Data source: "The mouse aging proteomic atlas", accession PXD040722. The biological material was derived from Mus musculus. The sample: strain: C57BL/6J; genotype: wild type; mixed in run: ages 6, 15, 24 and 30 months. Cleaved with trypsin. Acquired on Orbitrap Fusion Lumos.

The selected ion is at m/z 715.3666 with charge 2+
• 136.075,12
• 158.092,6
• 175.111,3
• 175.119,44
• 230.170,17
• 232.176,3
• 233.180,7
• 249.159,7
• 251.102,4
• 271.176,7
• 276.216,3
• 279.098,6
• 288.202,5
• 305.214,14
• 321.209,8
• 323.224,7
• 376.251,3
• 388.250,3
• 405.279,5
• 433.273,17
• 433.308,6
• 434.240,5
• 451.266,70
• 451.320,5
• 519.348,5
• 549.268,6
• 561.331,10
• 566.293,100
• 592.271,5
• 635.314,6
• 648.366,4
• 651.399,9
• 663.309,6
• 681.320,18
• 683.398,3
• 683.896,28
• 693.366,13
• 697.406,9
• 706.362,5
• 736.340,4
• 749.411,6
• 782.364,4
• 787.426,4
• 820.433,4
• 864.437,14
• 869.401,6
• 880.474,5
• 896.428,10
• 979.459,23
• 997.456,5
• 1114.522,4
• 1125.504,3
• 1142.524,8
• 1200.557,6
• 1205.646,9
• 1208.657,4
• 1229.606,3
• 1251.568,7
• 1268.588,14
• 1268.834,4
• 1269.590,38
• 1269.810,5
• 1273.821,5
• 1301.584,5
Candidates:
* [TMTpro]-QQSTN[Deamidated]DYIR: 99%
Elemental formula: C54[13C]7H97N15[15N]2O22
Calculated mass: 1428.7170 Da
Intensity explained: 59%
Cleavages seen: 8 of 8
Source protein: CKLF-like MARVEL transmembrane domain-containing protein 4 (Cmtm4, Q8CJ61)
Protein positions: 181-189
Species: Mus musculus
Ions assigned: 175.119 = y1, 288.202 = y2, 451.266 = y3, 566.293 = y4, 681.320 = y5, 782.364 = y6, 869.401 = y7, 997.456 = y8, 433.273 = b1, 561.331 = b2, 648.366 = b3, 749.411 = b4, 864.437 = b5, 979.459 = b6, 1142.524 = b7, 158.092 = y1-NH3, 271.176 = y2-NH3, 434.240 = y3-NH3, 549.268 = y4-NH3, 663.309 = y5-H2O, 1125.504 = b7-NH3, 405.279 = a1, 706.362 = prec-H2O²⁺, 251.102 = int(DY-CO), 279.098 = int(DY), 136.075 = imm(Y), 305.214 = cleaved tag